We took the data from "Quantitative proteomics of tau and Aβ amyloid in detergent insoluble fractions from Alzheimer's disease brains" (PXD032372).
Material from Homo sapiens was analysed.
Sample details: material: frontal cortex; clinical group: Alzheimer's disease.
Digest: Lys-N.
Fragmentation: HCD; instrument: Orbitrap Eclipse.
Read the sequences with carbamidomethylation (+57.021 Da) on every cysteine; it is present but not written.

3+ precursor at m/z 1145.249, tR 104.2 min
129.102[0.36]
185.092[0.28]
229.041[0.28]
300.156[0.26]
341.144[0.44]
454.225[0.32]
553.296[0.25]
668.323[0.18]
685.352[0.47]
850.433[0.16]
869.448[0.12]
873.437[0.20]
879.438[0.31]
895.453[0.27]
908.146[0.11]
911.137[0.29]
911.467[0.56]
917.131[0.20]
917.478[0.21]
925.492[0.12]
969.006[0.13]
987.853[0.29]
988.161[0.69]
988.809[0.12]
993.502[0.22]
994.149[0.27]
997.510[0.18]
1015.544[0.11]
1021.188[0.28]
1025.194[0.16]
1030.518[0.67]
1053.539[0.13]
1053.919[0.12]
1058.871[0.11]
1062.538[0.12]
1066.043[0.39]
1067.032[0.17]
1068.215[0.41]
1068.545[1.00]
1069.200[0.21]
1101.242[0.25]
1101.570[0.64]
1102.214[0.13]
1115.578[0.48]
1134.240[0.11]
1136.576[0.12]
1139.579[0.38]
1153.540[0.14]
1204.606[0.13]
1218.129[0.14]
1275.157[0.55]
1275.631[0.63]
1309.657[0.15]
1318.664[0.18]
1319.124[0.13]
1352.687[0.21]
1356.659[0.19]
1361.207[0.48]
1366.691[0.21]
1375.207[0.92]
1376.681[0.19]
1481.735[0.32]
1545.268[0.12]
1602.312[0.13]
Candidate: none found